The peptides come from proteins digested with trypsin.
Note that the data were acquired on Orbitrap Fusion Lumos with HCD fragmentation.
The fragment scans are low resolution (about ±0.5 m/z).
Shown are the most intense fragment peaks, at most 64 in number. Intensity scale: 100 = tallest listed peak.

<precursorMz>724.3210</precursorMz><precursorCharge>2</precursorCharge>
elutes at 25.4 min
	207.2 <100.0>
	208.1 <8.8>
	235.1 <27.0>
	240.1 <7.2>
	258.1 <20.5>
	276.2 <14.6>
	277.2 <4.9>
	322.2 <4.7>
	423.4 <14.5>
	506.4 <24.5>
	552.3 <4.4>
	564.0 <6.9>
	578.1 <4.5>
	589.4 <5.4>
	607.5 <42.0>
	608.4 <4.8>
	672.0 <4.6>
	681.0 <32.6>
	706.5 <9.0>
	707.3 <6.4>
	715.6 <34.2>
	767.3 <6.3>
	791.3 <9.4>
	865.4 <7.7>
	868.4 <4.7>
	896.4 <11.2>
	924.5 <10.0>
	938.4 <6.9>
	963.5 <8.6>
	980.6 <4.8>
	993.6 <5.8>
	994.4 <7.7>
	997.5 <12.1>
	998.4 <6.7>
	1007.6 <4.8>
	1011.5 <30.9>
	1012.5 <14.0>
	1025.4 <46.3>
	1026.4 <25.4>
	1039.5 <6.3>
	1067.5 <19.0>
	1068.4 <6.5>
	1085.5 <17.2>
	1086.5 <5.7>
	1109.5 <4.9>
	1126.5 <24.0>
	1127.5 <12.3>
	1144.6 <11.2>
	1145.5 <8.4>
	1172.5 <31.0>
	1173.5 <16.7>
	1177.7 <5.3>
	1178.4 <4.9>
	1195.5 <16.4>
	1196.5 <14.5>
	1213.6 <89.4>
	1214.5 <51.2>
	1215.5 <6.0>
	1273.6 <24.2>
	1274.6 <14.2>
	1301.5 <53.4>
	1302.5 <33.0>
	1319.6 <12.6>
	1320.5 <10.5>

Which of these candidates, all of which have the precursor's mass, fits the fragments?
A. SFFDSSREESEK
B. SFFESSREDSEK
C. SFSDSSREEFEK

C (SFSDSSREEFEK). The matched b and y ions number 8 for A, 8 for B and 18 for C.

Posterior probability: 0.99
Annotation: a2 (207.2); y10 (1213.6); b11 (1301.5); y10 isotope (1214.5); b9 (1025.4); y10++ (607.5); precursor-H2O++ (715.6); b11 isotope (1302.5); y11++ (681.0); b10 (1172.5); y8 (1011.5); b2 (235.1); b9 isotope (1026.4); y8++ (506.4); a11 (1273.6); y9 (1126.5); y2-H2O (258.1); b10 isotope (1173.5); y10-H2O (1195.5); y2 (276.2); y3 (423.4); y8 isotope (1012.5); y9 isotope (1127.5); a9 (997.5); b8 (896.4); y7 (924.5); y8-NH3 (994.4); y9++ (564.0); b7 (767.3); y8-H2O (993.6); y9-NH3 (1109.5); b3 (322.2); a8 (868.4); y11-H2O++ (672.0); y4 (552.3)